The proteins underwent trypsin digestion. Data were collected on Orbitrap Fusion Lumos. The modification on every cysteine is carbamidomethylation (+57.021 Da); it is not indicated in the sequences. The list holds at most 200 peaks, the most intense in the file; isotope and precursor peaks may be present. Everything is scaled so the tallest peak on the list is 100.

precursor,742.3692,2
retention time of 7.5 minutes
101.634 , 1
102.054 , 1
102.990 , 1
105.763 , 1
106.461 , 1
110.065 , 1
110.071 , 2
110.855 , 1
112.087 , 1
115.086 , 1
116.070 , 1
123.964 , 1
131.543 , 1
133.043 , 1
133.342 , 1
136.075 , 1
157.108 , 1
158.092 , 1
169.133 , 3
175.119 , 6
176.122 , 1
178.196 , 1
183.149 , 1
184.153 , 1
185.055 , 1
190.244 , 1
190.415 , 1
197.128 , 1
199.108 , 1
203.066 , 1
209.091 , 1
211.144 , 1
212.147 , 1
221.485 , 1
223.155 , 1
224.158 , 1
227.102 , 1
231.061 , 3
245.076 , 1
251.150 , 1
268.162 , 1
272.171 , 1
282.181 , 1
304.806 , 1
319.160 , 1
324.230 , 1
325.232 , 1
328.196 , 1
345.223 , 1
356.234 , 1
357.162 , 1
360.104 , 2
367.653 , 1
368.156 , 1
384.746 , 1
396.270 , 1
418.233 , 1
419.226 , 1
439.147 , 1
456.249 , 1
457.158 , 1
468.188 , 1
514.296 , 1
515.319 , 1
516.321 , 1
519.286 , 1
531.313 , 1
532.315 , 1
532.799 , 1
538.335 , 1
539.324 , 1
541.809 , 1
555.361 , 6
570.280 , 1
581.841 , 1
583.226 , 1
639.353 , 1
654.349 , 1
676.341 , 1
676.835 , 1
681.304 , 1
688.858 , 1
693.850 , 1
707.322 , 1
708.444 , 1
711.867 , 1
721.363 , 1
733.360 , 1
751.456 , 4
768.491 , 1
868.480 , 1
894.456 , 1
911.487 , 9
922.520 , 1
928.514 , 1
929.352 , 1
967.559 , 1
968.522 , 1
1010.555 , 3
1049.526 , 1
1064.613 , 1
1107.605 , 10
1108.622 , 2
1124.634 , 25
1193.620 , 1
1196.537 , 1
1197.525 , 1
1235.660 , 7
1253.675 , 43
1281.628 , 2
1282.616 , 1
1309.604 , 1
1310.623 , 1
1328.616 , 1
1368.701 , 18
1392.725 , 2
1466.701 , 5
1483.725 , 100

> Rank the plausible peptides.
DDEPVCGRPLGIR
Est. probability: 0.99
Could also be: nothing close

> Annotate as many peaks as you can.
immonium E (102.054), immonium R-NH3 (112.087), immonium C(cam) (133.043), y1-H2O (157.108), y1-NH3 (158.092), int. PV-CO (169.133), y1 (175.119), y1 13C (176.122), int. PL-CO (183.149), int. PV (197.128), int. EP-CO (199.108), a2 (203.066), int. EP-H2O (209.091), int. PL (211.144), int. PL 13C (212.147), int. EP (227.102), b2 (231.061), int. DE (245.076), y3-NH3 (328.196), y3 (345.223), y6++ (356.234), b3 (360.104), y7++ (384.746), b4-H2O (439.147), y8-NH3++ (456.249), b4 (457.158), y9++ (514.296), y5-NH3 (538.335), y5 (555.361), int. PVCGR (570.280), y12-NH3++ (676.341), precursor-H2O++ (733.360), y7-NH3 (751.456), y8-NH3 (911.487), y8 (928.514), y9-NH3 (1010.555), y10-NH3 (1107.605), y10 (1124.634), b11 (1196.537), y11-H2O (1235.660), y11 (1253.675), y12 (1368.701), precursor (1483.725)

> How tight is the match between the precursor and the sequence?
A theoretical m/z of 742.3697 puts the error at -0.7 ppm.

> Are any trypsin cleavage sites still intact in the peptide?
No missed cleavages.

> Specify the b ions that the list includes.
b2, b3, b4 and b11.

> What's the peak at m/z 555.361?
The peak at m/z 555.361 is assigned to y5, which represents the last 5 residues (PLGIR), charge 1+.